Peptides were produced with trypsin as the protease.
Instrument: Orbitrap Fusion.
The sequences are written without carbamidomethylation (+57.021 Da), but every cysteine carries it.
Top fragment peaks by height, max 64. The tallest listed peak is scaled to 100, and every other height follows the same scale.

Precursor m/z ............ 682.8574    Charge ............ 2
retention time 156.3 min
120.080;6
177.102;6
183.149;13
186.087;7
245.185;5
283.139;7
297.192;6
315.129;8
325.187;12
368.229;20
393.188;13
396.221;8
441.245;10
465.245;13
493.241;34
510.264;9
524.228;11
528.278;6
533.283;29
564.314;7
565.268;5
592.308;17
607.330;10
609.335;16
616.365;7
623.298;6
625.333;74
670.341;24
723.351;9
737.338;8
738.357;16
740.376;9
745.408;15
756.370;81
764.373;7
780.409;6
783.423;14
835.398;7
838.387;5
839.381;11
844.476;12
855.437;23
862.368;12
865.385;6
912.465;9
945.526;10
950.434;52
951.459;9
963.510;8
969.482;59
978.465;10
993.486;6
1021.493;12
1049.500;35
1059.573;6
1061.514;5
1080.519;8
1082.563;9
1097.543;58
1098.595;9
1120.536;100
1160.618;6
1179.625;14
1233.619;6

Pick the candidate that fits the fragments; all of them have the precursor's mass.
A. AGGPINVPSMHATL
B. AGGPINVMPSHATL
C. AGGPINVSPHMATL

B
A count of matched b and y ions gives 13 for A, 16 for B and 12 for C.

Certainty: 99%
Explained peaks: [(186.087, "b3"), (283.139, "b4"), (325.187, "internal-PIN"), (368.229, "a5"), (393.188, "internal-PSHA"), (396.221, "b5"), (441.245, "y4"), (493.241, "b6-NH3"), (510.264, "b6"), (528.278, "y5"), (592.308, "b7-NH3"), (609.335, "b7"), (625.333, "y6"), (723.351, "b8-NH3"), (738.357, "y7-H2O"), (740.376, "b8"), (756.370, "y7"), (855.437, "y8"), (951.459, "y9-H2O"), (969.482, "y9"), (1061.514, "b11"), (1082.563, "y10"), (1179.625, "y11"), (1233.619, "b13")]